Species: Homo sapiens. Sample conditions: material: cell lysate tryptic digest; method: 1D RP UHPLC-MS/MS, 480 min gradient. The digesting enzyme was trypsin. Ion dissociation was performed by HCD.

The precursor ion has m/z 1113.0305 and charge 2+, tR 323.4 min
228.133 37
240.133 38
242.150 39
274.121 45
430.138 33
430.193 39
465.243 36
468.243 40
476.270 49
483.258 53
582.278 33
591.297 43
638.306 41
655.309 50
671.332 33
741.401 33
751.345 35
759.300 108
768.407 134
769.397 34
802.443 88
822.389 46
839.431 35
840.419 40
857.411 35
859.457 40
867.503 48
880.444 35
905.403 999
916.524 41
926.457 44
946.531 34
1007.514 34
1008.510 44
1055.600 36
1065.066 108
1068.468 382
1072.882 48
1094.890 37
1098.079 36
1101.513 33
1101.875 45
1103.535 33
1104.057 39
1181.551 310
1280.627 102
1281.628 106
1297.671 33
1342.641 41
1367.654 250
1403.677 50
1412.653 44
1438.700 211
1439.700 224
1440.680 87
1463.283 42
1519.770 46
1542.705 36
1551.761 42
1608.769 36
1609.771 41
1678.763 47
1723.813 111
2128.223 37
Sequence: SVNSLDGLASVLYPGC[Carbamidomethyl]DTLDK with an M+1 precursor - fairly confident, 90%
Modified residues: carbamidomethylation on C16 | Chemical formula: C95H154N24O35S | Source protein: Fatty acid CoA ligase Acsl3 (ACSL3, O95573) | Taxon: Homo sapiens | Observed mass: 2224.046 Da (M+1 peak) | Order not fixed by the main ion series: S1-L5, P14-C16, T18-K21
Fragment ions: 476.270 y4; 591.297 y5; 905.403 y8; 1068.468 y9; 1181.551 y10; 1280.627 y11; 1367.654 y12; 1438.700 y13; 1551.761 y14; 1608.769 y15; 1723.813 y16; 582.278 y10-H2O^2; 483.258 b5-H2O; 655.309 b7-H2O; 839.431 b9-H2O; 840.419 b9-NH3; 926.457 b10-H2O; 1103.535 parent-H2O^2; 242.150 internal GLA; 430.138 internal PGC[Carbamidomethyl]D; 430.193 internal NSLD; 1281.628 y11 M+1; 1439.700 y13 M+1; 1609.771 y15 M+1